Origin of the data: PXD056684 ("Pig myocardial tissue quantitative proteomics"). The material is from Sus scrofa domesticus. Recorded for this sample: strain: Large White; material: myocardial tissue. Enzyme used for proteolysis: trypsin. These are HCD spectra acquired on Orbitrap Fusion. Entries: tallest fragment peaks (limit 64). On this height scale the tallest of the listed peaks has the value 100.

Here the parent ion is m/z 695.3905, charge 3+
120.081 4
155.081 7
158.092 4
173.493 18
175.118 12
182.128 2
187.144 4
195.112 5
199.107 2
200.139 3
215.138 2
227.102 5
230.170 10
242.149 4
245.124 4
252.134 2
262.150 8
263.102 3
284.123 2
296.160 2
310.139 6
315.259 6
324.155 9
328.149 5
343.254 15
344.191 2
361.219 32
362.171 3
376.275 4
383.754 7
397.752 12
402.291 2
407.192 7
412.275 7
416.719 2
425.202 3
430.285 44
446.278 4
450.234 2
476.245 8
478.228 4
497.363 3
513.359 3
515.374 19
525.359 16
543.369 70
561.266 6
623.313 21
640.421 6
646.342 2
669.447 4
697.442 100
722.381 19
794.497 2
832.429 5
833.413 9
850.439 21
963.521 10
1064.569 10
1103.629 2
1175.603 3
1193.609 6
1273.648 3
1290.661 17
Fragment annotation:
mz,ion
175.118,y1
262.150,y2
361.219,y3
476.245,y4
623.313,y5
722.381,y6
850.439,y7
963.521,y8
1064.569,y9
1193.609,y10
1290.661,y11
343.254,b1
430.285,b2
543.369,b3
640.421,b4
697.442,b5
794.497,b6
158.092,y1-17
245.124,y2-17
344.191,y3-17
832.429,y7-18
833.413,y7-17
416.719,y7-18^2
1175.603,y10-18
1273.648,y11-17
412.275,b2-18
525.359,b3-18
1103.629,b9-18
315.259,a1
402.291,a2
515.374,a3
669.447,a5
155.081,int(PG)
187.144,int(TL-28)
195.112,int(PP)
199.107,int(PE-28)
215.138,int(TL)
227.102,int(PE)
242.149,int(LQ)
252.134,int(PGP)
263.102,int(FD)
310.139,int(PET-18)
324.155,int(PPE)
328.149,int(PET)
362.171,int(VFD)
425.202,int(PPET)
478.228,int(PGPPE)
120.081,F immonium
230.170,tag ion
ID: (+229.16)-ISIPGPPETLQVFDVSR
How sure: almost certain, 99%
PTMs: a TMT 6/10/11-plex tag on the N-terminus
Elemental formula: C92[13C]4H155N22[15N]O28
Precursor mass error: -0.9 ppm
Share of listed intensity explained: 88%
Cleavages seen: 16 of 16